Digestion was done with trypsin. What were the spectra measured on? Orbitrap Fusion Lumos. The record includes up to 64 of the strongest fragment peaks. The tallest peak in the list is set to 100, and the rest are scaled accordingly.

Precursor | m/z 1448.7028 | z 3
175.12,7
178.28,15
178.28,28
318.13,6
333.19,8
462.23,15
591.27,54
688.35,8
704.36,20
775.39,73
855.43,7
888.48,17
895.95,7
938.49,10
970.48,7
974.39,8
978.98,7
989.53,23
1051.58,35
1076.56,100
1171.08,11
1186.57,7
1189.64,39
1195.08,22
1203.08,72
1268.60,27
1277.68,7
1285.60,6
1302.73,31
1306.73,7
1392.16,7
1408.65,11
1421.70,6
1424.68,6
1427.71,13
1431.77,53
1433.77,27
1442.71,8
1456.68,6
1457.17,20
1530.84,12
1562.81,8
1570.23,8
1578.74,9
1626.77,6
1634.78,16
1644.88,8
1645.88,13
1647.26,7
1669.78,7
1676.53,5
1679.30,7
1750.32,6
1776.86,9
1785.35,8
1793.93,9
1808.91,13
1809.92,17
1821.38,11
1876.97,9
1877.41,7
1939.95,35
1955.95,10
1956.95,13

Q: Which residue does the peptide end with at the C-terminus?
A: Arginine (R)

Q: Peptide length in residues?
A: Residue count: 40.

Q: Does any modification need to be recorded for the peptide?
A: Yes. Mods: oxidation on M16 and oxidation on M25.

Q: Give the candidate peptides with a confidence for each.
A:
- TTDVTGIIHLPEGVEM(ox)VMPGDNTEM(ox)NVELISTIAIEEGTR (fairly confident)

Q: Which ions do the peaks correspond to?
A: 175.12 is y1, 333.19 is y3, 462.23 is y4, 591.27 is y5, 704.36 is y6, 775.39 is y7, 888.48 is y8, 989.53 is y9, 1076.56 is y10, 1189.64 is y11, 1302.73 is y12, 1431.77 is y13, 1530.84 is y14, 1644.88 is y15, 1203.08 is y22++, 1268.60 is y23++, 1647.26 is y30++, 318.13 is b3, 688.35 is b7, 938.49 is b9, 1051.58 is b10, 1277.68 is b12, 1433.77 is b14, 1562.81 is b15, 855.43 is b16++, 1808.91 is b17, 1939.95 is b18, 970.48 is b18++, 1457.17 is b27++, 1634.78 is b30++, 1785.35 is b33++, 1877.41 is b35++, 1171.08 is y22-CH4SO++, 1955.95 is y36-NH3++, 895.95 is b17-H2O++, 1669.78 is b31-NH3++, 1776.86 is b33-NH3++, 1442.71 is prec-H2O+++, 1645.88 is y15 isotope, 1809.92 is b17 isotope

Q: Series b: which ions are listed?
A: b3, b7, b9, b10, b12, b14, b15, b16, b17, b18, b27, b30, b33 and b35.

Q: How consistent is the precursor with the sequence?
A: The calculated m/z is 1448.7026, so the error is +0.2 ppm.

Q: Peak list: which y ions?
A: y1, y3, y4, y5, y6, y7, y8, y9, y10, y11, y12, y13, y14, y15, y22, y23 and y30.

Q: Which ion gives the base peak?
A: m/z: 1076.56 | Ion: y10 | Description: the last 10 residues (STIAIEEGTR), charge 1+